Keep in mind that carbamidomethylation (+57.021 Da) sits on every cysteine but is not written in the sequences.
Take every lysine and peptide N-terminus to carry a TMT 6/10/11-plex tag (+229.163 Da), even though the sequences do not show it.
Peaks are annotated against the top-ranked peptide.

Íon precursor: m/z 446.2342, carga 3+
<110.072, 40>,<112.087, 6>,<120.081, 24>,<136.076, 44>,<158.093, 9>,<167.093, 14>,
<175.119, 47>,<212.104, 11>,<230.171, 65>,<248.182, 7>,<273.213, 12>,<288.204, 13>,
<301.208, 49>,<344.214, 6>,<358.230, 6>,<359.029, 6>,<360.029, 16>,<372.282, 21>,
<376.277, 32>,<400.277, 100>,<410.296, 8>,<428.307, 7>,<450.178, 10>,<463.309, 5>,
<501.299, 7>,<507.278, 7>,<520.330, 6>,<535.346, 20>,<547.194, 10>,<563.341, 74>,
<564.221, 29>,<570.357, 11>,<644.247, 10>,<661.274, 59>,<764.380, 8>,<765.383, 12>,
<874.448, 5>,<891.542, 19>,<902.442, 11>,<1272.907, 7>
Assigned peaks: immonium R-NH3 112.087; immonium Y 136.076; y1-NH3 158.093; y1 175.119; int(PN) 212.104; cleaved tag 230.171; a1 273.213; b1 301.208; a2 372.282; b2 400.277; y3 450.178; a3 535.346; y4-NH3 547.194; b3 563.341; y4 564.221; y5-NH3 644.247; y5 661.274
Putative peptide: AVYLPNCDR [99%]
Mods: only the fixed ones | Monoisotopic mass: 1335.6808 Da | Precursor mass error: -0.0 ppm | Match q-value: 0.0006 | Protein: Insulin-like growth factor-binding protein 5 (IGFBP5, P24593) | Measured neutral mass: 1335.681 Da | Order taken from the database: C7-D8

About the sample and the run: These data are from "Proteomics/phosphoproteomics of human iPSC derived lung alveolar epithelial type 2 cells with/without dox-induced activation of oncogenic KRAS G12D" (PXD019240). In terms of species, the sample is from Homo sapiens. The protease used was trypsin. MS used: Q Exactive HF-X. Fragment m/z values are singly charged equivalents where a charge could be assigned, and as recorded otherwise.